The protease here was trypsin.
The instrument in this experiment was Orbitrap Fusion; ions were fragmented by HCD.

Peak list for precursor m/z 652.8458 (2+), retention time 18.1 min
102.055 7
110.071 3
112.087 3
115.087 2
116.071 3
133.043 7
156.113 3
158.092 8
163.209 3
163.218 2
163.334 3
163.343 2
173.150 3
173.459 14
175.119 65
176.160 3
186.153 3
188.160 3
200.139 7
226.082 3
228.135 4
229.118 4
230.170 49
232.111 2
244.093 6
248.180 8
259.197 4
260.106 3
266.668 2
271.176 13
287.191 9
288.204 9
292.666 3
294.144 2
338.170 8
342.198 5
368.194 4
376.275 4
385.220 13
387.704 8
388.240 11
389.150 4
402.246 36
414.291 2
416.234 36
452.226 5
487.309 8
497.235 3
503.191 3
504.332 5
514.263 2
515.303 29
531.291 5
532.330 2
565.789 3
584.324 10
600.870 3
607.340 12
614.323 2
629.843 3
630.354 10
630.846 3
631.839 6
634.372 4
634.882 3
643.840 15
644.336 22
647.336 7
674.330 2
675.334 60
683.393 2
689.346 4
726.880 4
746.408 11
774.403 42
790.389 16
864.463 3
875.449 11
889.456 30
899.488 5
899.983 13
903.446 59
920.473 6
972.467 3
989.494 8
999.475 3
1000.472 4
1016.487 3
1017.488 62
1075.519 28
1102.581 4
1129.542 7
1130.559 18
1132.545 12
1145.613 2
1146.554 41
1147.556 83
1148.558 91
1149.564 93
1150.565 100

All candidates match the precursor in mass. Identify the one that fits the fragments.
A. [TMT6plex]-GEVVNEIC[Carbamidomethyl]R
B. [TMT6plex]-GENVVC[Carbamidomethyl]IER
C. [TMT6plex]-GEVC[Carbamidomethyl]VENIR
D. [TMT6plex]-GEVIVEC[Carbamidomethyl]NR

C, sequence [TMT6plex]-GEVC[Carbamidomethyl]VENIR. Matched b and y ions stand at 7 for A, 5 for B, 14 for C and 7 for D.

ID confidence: high, 99%
Peak annotations: 102.055 immonium E; 112.087 immonium R-NH3; 133.043 immonium C(cam); 158.092 y1-NH3+; 175.119 y1+; 200.139 internal-NI-CO; 226.082 internal-EN-H2O; 228.135 internal-NI; 229.118 internal-EV; 230.170 whole tag; 232.111 internal-VC[Carbamidomethyl]-CO; 244.093 internal-EN; 259.197 a1+; 260.106 internal-VC[Carbamidomethyl]; 271.176 y2-NH3+; 287.191 b1+; 288.204 y2+; 385.220 y3-NH3+; 388.240 a2+; 389.150 internal-EVC[Carbamidomethyl]; 402.246 y3+; 416.234 b2+; 487.309 a3+; 503.191 internal-C[Carbamidomethyl]VEN; 514.263 y4-NH3+; 515.303 b3+; 531.291 y4+; 630.354 y5+; 643.840 prec-H2O++; 644.336 prec-NH3++; 647.336 a4+; 675.334 b4+; 746.408 a5+; 774.403 b5+; 790.389 y6+; 875.449 a6+; 889.456 y7+; 903.446 b6+; 989.494 a7+; 999.475 b7-H2O+; 1000.472 b7-H2O+ isotope; 1017.488 b7+